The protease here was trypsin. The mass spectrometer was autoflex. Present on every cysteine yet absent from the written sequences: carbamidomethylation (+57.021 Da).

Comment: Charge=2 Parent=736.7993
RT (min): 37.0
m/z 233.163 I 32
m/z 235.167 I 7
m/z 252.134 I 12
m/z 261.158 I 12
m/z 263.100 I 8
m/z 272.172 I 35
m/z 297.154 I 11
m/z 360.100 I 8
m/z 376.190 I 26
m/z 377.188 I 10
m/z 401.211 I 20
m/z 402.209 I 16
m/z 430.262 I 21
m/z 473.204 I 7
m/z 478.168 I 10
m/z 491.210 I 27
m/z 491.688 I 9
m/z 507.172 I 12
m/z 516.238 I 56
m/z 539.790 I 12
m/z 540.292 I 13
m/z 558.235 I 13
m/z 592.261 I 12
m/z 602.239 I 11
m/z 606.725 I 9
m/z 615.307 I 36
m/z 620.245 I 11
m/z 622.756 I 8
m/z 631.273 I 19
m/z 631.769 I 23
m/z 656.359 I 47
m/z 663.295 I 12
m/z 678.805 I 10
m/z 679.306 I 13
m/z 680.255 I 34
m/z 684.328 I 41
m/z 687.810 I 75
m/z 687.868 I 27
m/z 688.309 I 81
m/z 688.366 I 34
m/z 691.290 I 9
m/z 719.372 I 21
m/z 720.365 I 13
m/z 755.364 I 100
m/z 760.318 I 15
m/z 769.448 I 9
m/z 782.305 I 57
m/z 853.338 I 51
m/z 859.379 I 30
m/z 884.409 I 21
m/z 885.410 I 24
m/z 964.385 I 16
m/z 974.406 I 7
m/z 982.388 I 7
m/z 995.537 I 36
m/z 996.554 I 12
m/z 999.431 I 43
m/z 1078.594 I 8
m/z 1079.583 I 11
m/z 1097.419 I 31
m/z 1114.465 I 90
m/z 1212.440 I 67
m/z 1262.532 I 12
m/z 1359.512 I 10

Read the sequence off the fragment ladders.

Precursor m/z = 736.7993, charge = 2+, neutral mass = 1471.584 Da.

y series (read from the C-terminus; start 19.018, water plus a proton):
y2 272.172: +253.154 = a gap consistent with P + R
y3 401.211: +129.039 = E
y4 516.238: +115.027 = D
y5 615.307: +99.069 = V
y6 782.305: +166.998 = S(+79.97)
y7 853.338: +71.033 = A
y8 982.388: +129.050 = E
y9 1097.419: +115.031 = D
y10 1212.440: +115.021 = D
y11 1359.512: +147.072 = F
From the final y ion to the full peptide (MH+): 113.08 = L/I

In the b series, reading runs from the N-terminus and begins at a proton (1.007):
b2 261.158: +260.151 = a gap consistent with F + L/I
b3 376.190: +115.032 = D
b4 491.210: +115.020 = D
b5 620.245: +129.035 = E
b6 691.290: +71.045 = A

Together the steps give LFDDEAS(+79.97)VDE(253.154 Da), with each open stretch written as its mass. L stands for leucine or isoleucine, which have the same mass.

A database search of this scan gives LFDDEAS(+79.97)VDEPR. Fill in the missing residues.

- PR: calculated 253.154, observed 253.154
Whole peptide: calculated 1471.587 Da, measured 1471.584.

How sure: 99%
Interpreted peaks: y2 (272.172); y3 (401.211); y4 (516.238); y5 (615.307); y6 (782.305); y7 (853.338); y8 (982.388); y8^2+ (491.688); y9 (1097.419); y10 (1212.440); y10^2+ (606.725); y11 (1359.512); y11^2+ (680.255); b2 (261.158); b3 (376.190); b4 (491.210); b5 (620.245); b6 (691.290); y6-H3PO4 (684.328); y7-H3PO4 (755.364); y8-H3PO4 (884.409); y8-H2O (964.385); y9-H3PO4 (999.431); y10-H3PO4 (1114.465); y11-H3PO4^2+ (631.273); b4-H2O (473.204); b5-H2O (602.239); b7-H3PO4 (760.318); b8-H3PO4 (859.379); b9-H3PO4 (974.406); a2 (233.163); a5 (592.261); a6 (663.295); precursor-H3PO4^2+ (687.810); internal-FD (263.100); internal-DDE (360.100); internal-FDDE (507.172); y11-H3PO4^2+ M+1 (631.769); precursor-H3PO4^2+ M+1 (688.309); y8-H3PO4 M+1 (885.410)